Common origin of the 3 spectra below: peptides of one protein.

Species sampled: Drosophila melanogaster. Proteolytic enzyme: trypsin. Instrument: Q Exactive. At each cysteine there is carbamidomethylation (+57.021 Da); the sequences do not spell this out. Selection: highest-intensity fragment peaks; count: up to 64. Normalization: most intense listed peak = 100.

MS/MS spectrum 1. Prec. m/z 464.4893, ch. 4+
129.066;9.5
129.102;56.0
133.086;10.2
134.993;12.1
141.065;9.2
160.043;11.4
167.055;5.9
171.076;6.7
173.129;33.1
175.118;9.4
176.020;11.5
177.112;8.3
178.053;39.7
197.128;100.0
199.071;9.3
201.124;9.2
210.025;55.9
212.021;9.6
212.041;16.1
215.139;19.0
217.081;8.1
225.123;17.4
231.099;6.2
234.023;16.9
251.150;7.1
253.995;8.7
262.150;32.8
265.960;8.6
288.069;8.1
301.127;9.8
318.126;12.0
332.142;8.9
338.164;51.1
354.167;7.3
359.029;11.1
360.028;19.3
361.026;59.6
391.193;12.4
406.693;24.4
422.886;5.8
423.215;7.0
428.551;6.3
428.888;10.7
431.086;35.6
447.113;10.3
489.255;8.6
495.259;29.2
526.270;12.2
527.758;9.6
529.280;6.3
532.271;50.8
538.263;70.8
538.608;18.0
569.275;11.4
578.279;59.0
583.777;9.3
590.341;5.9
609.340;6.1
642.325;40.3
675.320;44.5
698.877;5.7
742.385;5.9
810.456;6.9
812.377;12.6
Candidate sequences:
1. ELESIKTELHHFESR [99%]
Peak annotations:
ion	m/z
y1	175.12
y2	262.15
y3	391.19
y4	538.26
y5	675.32
y5^2+	338.16
y6	812.38
y6^2+	406.69
y8^2+	527.76
y9^2+	578.28
y10^2+	642.33
y10^3+	428.55
y11^2+	698.88
y12^2+	742.39
y12^3+	495.26
y9-H2O^2+	569.28
b2-H2O	225.12
b3-H2O	354.17
a2	215.14

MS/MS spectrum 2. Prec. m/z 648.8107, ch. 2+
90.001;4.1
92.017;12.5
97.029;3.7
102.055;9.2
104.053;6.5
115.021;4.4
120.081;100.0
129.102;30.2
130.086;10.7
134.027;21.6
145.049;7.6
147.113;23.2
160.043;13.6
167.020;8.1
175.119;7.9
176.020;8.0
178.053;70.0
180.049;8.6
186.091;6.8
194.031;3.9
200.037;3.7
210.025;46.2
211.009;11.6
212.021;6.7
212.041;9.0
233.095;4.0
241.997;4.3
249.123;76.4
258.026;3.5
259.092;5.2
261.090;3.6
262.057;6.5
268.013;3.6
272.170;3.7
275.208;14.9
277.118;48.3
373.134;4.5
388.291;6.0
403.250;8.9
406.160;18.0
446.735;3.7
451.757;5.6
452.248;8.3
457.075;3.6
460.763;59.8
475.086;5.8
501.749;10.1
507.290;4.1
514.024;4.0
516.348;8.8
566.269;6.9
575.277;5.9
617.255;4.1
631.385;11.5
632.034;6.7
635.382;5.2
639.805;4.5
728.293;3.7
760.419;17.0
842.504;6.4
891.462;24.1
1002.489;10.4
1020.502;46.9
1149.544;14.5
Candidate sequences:
1. FEEMEDQLKK [99%]
Peak annotations:
ion	m/z
y1	147.11
y2	275.21
y3	388.29
y4	516.35
y6	760.42
y7	891.46
y8	1020.50
y9	1149.54
y9^2+	575.28
b2	277.12
b3	406.16
y1-H2O	129.10
y1-NH3	130.09
y8-H2O	1002.49
y8-H2O^2+	501.75
y9-H2O^2+	566.27
a2	249.12
parent-H2O^2+	639.81
EM-CO internal	233.10
EE internal	259.09
EM internal	261.09
EDQ internal	373.13
immonium E	102.06
immonium M	104.05
immonium F	120.08

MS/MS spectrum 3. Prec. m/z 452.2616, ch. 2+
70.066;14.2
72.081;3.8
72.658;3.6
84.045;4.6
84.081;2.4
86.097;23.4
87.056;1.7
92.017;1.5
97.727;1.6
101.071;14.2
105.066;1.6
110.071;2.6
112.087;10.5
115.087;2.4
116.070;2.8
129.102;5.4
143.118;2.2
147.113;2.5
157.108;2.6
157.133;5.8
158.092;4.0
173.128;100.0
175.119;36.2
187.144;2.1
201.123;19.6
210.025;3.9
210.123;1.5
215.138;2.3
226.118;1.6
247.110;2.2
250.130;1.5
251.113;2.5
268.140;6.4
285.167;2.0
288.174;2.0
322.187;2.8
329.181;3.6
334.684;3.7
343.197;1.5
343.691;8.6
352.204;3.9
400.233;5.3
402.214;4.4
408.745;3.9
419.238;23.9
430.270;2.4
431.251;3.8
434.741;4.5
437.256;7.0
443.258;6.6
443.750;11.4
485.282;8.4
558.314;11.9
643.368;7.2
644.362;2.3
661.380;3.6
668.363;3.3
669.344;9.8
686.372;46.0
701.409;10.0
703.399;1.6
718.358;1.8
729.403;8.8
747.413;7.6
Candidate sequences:
1. SIQRPFR [99%]
Peak annotations:
ion	m/z
y1	175.12
y2	322.19
y3	419.24
y4^2+	288.17
y5	703.40
y5^2+	352.20
y6^2+	408.75
b2	201.12
b3	329.18
b4	485.28
b6	729.40
y1-H2O	157.11
y1-NH3	158.09
y3-NH3	402.21
y4-NH3	558.31
y5-NH3	686.37
y5-NH3^2+	343.69
y6-NH3^2+	400.23
a2	173.13
a6	701.41
parent-H2O^2+	443.26
parent-NH3^2+	443.75
QR internal	285.17
immonium P	70.07
immonium Q-NH3	84.05
immonium L/I	86.10
immonium Q	101.07
immonium R-NH3	112.09

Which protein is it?
LD29322p (Dmel\CG8507, Q9VH64).

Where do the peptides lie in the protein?
SIQRPFR (55-61), ELESIKTELHHFESR (304-318), FEEMEDQLKK (348-357).

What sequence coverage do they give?
32 of 379 amino acid residues (8%).